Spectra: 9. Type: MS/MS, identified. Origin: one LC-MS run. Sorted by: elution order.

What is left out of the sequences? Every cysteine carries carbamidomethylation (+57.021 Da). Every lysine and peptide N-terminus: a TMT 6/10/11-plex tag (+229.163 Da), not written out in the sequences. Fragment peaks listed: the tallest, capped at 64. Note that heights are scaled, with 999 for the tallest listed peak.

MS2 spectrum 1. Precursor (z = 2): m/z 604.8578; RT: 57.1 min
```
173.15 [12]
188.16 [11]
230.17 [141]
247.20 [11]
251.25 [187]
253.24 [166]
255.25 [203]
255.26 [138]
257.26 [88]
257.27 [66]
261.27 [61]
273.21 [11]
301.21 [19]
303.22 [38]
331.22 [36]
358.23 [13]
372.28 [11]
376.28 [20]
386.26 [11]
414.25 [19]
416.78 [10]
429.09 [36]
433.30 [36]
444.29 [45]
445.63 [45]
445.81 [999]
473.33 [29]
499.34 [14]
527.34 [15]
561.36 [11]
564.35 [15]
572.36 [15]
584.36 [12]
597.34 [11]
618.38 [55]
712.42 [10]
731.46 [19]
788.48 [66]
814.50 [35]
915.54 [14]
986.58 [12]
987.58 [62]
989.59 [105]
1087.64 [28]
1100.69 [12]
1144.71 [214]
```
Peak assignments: 376.28 y1 +K | 433.30 y2 +G | 561.36 y3 +Q | 618.38 y4 +G | 731.46 y5 +I | 331.22 b1 +T | 814.50 y6-CH4SO | 414.25 b2-CH4SO | 527.34 b3-CH4SO | 584.36 b4-CH4SO | 712.42 b5-CH4SO | 303.22 a1 | 230.17 tag ion
Top hit: TM[+15.9949]IGQGK (prob. 0.90)
Modifications: oxidation on M2; Theoretical neutral mass: 1207.7000 Da

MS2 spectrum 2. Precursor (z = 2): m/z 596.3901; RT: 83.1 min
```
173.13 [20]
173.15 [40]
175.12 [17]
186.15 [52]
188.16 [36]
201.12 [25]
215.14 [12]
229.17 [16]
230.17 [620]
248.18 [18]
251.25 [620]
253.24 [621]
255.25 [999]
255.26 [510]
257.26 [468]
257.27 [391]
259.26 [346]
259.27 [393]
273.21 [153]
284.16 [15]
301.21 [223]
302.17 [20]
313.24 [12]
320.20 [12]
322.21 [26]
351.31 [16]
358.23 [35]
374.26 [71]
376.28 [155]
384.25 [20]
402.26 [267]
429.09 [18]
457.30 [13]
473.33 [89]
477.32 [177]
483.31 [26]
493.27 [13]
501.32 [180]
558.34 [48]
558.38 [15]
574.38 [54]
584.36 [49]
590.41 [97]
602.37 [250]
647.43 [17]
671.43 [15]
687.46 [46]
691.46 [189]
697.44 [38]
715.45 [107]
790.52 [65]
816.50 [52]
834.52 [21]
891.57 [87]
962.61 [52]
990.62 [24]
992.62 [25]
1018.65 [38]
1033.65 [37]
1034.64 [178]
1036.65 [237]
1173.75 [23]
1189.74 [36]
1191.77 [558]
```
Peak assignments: 376.28 y1 +K | 477.32 y2 +T | 590.41 y3 +L | 691.46 y4 +T | 790.52 y5 +V | 891.57 y6 +T | 301.21 b1 +A | 402.26 b2 +T | 501.32 b3 +V | 602.37 b4 +T | 715.45 b5 +L | 816.50 b6 +T | 384.25 b2-H2O | 483.31 b3-H2O | 584.36 b4-H2O | 697.44 b5-H2O | 273.21 a1 | 374.26 a2 | 473.33 a3 | 574.38 a4 | 687.46 a5 | 1191.77 precursor | 284.16 internal TVT-H2O | 302.17 internal TVT | 230.17 tag ion
Top hit: ATVTLTK (prob. 0.99)
Modifications: only the fixed ones; Theoretical neutral mass: 1190.7640 Da; Protein: Large ribosomal subunit protein uL13 (A0A3Q2GHB8); Protein positions: 153-159

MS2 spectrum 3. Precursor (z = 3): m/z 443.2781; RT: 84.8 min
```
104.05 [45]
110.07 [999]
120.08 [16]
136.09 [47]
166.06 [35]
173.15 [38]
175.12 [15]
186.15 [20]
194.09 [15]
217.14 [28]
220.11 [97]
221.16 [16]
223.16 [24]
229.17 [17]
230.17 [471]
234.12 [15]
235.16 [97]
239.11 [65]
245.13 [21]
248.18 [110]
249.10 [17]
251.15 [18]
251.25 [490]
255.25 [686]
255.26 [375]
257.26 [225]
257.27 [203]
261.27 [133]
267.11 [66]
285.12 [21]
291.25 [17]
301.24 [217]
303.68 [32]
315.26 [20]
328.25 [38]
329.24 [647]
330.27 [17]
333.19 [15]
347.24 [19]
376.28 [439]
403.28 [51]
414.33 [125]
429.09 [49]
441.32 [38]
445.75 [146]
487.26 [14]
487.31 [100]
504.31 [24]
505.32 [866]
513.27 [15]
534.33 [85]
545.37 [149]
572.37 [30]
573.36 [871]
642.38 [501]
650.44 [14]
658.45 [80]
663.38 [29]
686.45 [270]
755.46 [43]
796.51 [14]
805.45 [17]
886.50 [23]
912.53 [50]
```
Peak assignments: 376.28 y1 +K | 505.32 y2 +E | 642.38 y3 +H | 755.46 y4 +L | 886.50 y5 +M | 329.24 b1 +V | 573.36 b3 +LM | 686.45 b4 +L | 487.31 y2-H2O | 301.24 a1 | 414.33 a2 | 545.37 a3 | 658.45 a4 | 217.14 internal LM-CO | 223.16 internal LH-CO | 239.11 internal HE-CO | 245.13 internal LM | 249.10 internal HE-H2O | 251.15 internal LH | 267.11 internal HE | 104.05 immonium M | 110.07 immonium H | 230.17 tag ion
Top hit: VLMLHEK (prob. 0.99)
Modifications: only the fixed ones; Theoretical neutral mass: 1326.8099 Da; Protein: Uncharacterized protein (A0A3Q2EGV0); Protein positions: 9-15

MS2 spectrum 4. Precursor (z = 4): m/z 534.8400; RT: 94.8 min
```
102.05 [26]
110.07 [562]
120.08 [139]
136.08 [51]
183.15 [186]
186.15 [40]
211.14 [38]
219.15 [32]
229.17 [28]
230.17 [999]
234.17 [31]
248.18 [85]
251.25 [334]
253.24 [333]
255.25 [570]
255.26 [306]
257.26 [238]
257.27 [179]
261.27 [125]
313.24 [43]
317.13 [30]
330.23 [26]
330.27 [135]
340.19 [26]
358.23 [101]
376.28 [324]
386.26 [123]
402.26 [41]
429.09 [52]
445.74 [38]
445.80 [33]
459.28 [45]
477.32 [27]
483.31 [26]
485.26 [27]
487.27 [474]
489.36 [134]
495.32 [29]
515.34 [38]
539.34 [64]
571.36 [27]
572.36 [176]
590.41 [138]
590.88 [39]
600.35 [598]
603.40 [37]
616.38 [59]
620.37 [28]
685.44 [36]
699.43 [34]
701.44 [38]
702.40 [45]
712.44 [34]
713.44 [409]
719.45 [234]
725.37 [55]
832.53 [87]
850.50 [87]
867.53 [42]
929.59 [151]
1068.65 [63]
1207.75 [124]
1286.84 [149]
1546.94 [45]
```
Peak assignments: 376.28 y1 +K | 489.36 y2 +L | 590.41 y3 +T | 719.45 y4 +E | 832.53 y5 +I | 929.59 y6 +P | 1286.84 y7 +K | 358.23 b1 +Q | 487.27 b2 +E | 600.35 b3 +I | 713.44 b4 +L | 850.50 b5 +H | 1207.75 b6 +K | 1546.94 b9 +PIE | 701.44 y4-H2O | 330.23 a1 | 459.28 a2 | 572.36 a3 | 685.44 a4 | 183.15 internal PI-CO | 211.14 internal PI | 340.19 internal PIE | 495.32 internal HK | 102.05 immonium E | 110.07 immonium H | 230.17 tag ion
Top hit: QEILHKPIETLK (prob. 0.99)
Modifications: only the fixed ones; Theoretical neutral mass: 2135.3287 Da

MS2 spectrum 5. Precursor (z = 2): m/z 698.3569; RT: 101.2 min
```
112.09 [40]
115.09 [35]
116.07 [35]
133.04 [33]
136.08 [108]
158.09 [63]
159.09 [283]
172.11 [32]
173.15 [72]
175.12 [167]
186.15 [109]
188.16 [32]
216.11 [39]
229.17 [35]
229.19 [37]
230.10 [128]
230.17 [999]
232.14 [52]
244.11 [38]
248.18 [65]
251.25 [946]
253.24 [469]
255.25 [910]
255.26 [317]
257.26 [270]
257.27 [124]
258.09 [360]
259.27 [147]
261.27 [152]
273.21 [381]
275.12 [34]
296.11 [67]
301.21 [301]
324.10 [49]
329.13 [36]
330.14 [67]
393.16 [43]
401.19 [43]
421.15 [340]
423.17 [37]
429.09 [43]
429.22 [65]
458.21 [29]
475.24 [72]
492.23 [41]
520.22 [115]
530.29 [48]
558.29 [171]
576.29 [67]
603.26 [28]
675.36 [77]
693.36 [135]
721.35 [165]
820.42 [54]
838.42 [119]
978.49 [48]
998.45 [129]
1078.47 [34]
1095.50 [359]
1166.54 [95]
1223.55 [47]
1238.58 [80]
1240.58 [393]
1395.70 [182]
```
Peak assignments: 175.12 y1 +R | 232.14 y2 +G | 475.24 y4 +GW | 576.29 y5 +T | 675.36 y6 +V | 838.42 y7 +Y | 998.45 y8 +C | 1095.50 y9 +P | 301.21 b1 +A | 558.29 b3 +PC | 721.35 b4 +Y | 820.42 b5 +V | 978.49 b7 +TG | 158.09 y1-NH3 | 401.19 y3-NH3 | 458.21 y4-NH3 | 1078.47 y9-NH3 | 273.21 a1 | 530.29 a3 | 693.36 a4 | 1395.70 precursor | 421.15 internal PCY | 423.17 internal CYV | 520.22 internal PCYV | 112.09 immonium R-NH3 | 133.04 immonium C(cam) | 136.08 immonium Y | 159.09 immonium W | 230.17 tag ion
Top hit: APCYVTGWGR (prob. 0.99)
Modifications: only the fixed ones; Theoretical neutral mass: 1394.6968 Da

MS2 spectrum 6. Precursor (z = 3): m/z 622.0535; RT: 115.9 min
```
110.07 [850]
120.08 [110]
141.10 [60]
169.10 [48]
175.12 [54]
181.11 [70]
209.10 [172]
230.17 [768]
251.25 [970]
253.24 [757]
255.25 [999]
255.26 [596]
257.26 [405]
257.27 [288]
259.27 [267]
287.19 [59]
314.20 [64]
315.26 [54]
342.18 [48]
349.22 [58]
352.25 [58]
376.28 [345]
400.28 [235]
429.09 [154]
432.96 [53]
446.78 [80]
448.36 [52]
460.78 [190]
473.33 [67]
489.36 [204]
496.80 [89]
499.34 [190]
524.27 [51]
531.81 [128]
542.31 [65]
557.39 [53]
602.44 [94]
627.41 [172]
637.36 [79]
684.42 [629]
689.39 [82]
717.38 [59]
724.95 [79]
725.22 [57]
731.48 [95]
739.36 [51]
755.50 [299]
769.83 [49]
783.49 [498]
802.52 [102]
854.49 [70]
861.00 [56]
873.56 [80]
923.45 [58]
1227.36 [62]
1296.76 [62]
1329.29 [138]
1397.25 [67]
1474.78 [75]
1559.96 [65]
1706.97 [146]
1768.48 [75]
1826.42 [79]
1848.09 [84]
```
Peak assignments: 376.28 y1 +K | 489.36 y2 +I | 602.44 y3 +I | 731.48 y4 +E | 802.52 y5 +A | 873.56 y6 +A | 287.19 b1 +G | 400.28 b2 +L | 499.34 b3 +V | 627.41 b4 +Q | 684.42 b5 +G | 783.49 b6 +V | 460.78 b7^2+ +H | 531.81 b9^2+ +AA | 1559.96 y13-H2O | 755.50 a6 | 110.07 immonium H | 230.17 tag ion
Top hit: GLVQGVHAAAEIIK (prob. 0.99)
Modifications: only the fixed ones; Theoretical neutral mass: 1863.1348 Da; Protein: Syntrophin, beta 2 (A0A3Q2GG34); Protein positions: 337-350

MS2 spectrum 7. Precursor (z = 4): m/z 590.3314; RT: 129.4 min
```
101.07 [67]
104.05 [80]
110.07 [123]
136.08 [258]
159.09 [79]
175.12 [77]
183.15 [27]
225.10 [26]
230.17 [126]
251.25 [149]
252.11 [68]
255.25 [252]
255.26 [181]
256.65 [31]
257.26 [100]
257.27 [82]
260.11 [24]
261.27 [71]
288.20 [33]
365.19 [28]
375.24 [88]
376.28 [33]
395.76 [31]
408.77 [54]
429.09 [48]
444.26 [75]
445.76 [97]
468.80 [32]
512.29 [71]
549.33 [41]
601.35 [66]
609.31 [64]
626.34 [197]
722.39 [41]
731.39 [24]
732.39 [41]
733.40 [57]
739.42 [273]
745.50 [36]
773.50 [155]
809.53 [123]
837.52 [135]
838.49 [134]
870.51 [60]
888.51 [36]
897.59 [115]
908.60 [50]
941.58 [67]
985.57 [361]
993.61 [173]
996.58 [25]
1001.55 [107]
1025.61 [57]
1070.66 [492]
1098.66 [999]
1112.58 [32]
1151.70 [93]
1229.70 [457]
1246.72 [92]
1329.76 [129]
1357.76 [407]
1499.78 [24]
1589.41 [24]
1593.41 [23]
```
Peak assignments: 175.12 y1 +R | 288.20 y2 +L | 375.24 y3 +S | 512.29 y4 +H | 256.65 y4^2+ | 626.34 y5 +N | 739.42 y6 +L | 838.49 y7 +V | 1001.55 y8 +Y | 773.50 b3 +GKE | 888.51 b4 +D | 985.57 b5 +P | 1098.66 b6 +L | 1229.70 b7 +M | 1357.76 b8 +Q | 609.31 y5-NH3 | 722.39 y6-NH3 | 1112.58 y9-NH3 | 870.51 b4-H2O | 745.50 a3 | 1070.66 a6 | 1329.76 a8 | 225.10 internal HS | 252.11 internal NH | 260.11 internal MQ | 365.19 internal LNH | 101.07 immonium Q | 104.05 immonium M | 110.07 immonium H | 136.08 immonium Y | 230.17 tag ion
Top hit: GKEDPLMQYVLNHSLR (prob. 0.99)
Modifications: only the fixed ones; Theoretical neutral mass: 2357.2931 Da; Protein: Catechol-O-methyltransferase domain containing 1 (A0A3Q2DIW1); Protein positions: 44-59

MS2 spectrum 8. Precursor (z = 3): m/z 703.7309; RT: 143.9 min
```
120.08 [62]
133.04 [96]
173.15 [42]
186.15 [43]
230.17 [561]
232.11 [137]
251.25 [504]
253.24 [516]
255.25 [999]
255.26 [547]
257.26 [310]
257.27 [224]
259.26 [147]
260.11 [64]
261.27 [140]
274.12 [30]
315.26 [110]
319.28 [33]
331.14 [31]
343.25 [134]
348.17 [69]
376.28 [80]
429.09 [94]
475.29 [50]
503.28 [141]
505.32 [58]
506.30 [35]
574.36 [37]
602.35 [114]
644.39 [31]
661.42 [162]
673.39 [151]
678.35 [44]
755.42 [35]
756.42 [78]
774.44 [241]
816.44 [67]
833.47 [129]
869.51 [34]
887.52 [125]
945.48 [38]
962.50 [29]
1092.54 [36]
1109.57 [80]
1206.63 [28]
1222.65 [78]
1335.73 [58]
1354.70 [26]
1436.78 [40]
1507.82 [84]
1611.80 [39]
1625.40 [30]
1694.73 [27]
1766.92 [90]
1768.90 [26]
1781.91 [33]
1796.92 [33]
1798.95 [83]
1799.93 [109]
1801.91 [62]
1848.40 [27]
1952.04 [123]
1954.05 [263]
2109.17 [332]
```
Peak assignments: 376.28 y1 +K | 505.32 y2 +E | 661.42 y3 +R | 833.47 y5 +GD | 962.50 y6 +E | 1109.57 y7 +F | 1222.65 y8 +L | 1335.73 y9 +L | 1436.78 y10 +T | 1507.82 y11 +A | 1766.92 y13 +CV | 343.25 b1 +L | 503.28 b2 +C | 602.35 b3 +V | 673.39 b4 +A | 774.44 b5 +T | 887.52 b6 +L | 644.39 y3-NH3 | 816.44 y5-NH3 | 945.48 y6-NH3 | 1092.54 y7-NH3 | 756.42 b5-H2O | 869.51 b6-H2O | 315.26 a1 | 475.29 a2 | 574.36 a3 | 2109.17 precursor | 331.14 internal CVA | 120.08 immonium F | 133.04 immonium C(cam) | 230.17 tag ion
Top hit: LCVATLLFEGDREK (prob. 0.99)
Modifications: only the fixed ones; Theoretical neutral mass: 2108.1706 Da

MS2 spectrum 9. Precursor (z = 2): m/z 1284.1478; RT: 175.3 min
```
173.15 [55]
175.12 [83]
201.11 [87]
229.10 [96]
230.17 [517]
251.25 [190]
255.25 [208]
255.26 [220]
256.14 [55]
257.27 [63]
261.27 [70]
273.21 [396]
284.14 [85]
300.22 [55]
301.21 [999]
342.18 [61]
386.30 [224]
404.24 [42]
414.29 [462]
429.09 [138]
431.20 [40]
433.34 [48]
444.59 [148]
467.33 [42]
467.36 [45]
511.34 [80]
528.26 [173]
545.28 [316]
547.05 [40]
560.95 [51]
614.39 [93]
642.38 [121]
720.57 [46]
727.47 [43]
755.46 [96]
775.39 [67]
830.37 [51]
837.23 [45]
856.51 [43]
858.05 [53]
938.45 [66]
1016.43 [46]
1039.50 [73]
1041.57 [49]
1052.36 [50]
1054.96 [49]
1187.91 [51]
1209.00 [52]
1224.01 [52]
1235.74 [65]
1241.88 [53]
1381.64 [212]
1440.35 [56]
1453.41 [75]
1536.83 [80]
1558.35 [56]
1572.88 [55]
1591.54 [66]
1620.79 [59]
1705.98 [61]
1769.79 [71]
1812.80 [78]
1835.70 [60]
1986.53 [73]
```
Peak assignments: 175.12 y1 +R | 545.28 y4 +PWS | 775.39 y6 +MV | 938.45 y7 +Y | 1039.50 y8 +T | 1381.64 y11 +NEV | 1812.80 y15 | 301.21 b1 +A | 414.29 b2 +L | 511.34 b3 +P | 642.38 b4 +M | 755.46 b5 +L | 856.51 b6 +T | 431.20 y3-NH3 | 528.26 y4-NH3 | 273.21 a1 | 386.30 a2 | 614.39 a4 | 201.11 internal PM-CO | 229.10 internal PM | 256.14 internal PW-CO | 284.14 internal PW | 342.18 internal LPM | 230.17 tag ion
Top hit: ALPMLTSQDNEVTYMVPWSR (prob. 0.99)
Modifications: only the fixed ones; Theoretical neutral mass: 2566.2763 Da; Protein: Nipsnap homolog 3A (C. elegans) (A0A3Q2DSA3); Protein positions: 119-138

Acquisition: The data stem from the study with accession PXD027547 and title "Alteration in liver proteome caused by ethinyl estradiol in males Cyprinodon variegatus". Sampled organism(s): Cyprinodon variegatus. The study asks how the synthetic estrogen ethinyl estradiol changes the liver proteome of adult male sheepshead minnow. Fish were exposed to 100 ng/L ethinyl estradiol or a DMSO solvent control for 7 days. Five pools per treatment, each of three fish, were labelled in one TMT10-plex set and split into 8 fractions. Conditions of this sample: run type: fraction series; material: liver; sex: male; TMT mix: 5 ethinyl estradiol 100 ng/L pools and 5 solvent control (DMSO) pools; time: 7 days exposure. Proteins were proteolysed with trypsin. Instrument of acquisition: LTQ Orbitrap Elite.